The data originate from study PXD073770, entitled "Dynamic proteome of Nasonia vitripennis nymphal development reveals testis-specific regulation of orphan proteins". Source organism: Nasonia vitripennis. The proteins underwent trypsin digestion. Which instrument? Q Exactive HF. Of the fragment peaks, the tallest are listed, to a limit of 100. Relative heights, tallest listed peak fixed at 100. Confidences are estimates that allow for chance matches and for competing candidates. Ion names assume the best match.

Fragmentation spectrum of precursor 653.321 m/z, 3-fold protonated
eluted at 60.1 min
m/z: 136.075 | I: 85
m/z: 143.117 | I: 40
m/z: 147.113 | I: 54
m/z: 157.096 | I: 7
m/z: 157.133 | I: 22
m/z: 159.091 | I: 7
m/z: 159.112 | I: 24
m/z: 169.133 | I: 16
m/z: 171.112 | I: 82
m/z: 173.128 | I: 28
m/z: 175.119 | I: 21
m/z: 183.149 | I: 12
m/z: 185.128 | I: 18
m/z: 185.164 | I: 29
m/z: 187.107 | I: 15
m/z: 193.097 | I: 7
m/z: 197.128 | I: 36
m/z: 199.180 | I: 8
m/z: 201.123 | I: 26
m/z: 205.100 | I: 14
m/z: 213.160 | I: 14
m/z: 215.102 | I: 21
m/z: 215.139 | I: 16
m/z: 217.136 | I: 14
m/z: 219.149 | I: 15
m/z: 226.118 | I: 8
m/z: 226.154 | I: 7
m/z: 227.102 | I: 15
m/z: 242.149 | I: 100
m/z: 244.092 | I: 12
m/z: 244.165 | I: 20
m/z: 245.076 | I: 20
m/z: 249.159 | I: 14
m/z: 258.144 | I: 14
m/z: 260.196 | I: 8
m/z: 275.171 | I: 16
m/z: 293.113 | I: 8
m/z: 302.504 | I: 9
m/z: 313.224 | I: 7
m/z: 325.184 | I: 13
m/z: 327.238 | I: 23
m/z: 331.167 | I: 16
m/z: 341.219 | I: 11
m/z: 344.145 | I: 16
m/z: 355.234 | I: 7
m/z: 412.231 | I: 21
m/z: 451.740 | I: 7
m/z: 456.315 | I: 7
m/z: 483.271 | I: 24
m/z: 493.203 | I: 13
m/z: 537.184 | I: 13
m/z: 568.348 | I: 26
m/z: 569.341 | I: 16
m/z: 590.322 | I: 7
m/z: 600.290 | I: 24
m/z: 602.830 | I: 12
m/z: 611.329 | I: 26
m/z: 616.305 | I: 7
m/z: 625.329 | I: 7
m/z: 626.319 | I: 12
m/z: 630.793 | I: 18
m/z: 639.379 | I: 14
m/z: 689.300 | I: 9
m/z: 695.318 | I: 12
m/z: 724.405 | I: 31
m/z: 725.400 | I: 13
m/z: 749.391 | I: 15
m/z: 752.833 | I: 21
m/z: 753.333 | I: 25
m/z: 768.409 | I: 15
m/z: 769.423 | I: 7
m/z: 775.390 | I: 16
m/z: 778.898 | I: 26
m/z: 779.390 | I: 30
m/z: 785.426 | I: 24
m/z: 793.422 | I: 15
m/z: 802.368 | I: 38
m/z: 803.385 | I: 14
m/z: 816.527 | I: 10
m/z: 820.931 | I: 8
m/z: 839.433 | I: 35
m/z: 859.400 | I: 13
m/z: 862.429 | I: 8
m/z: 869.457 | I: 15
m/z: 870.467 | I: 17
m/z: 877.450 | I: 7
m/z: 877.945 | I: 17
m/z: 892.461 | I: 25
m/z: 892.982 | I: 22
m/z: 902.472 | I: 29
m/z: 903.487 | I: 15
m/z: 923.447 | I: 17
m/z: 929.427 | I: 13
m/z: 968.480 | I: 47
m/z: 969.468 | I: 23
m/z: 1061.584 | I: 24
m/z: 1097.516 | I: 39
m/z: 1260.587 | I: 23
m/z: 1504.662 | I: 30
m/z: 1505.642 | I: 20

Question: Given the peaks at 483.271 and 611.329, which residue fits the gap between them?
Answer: Gap 128.058: glutamine (Q), residue mass 128.059.

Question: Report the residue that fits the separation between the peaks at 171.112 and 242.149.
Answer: Taking the difference yields 71.037, in agreement with alanine (A), residue mass 71.037.

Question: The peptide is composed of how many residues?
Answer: 17 residues.

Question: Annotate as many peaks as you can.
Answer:
y1	147.11
y2	275.17
y3	412.23
y4	483.27
y5	611.33
y6	724.41
y7	839.43
y8	968.48
y9	1097.52
y10	1260.59
y10^2+	630.79
y11^2+	695.32
y12	1504.66
y12^2+	752.83
y13^2+	802.37
b2	171.11
b3	242.15
b4	355.23
y2-17	258.14
a2	143.12
a4	327.24
internal-GALV	341.22
internal-VDE	344.15
internal-DEYE	537.18
immonium Y	136.08
y12^2+ iso1	753.33

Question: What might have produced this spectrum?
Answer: LGALVDEYEEDIQAHQK
Conf.: very high
Could also be: none in contention

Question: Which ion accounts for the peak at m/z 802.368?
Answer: The m/z 802.368 peak is y13^2+, meaning the last 13 residues (VDEYEEDIQAHQK), charge 2+.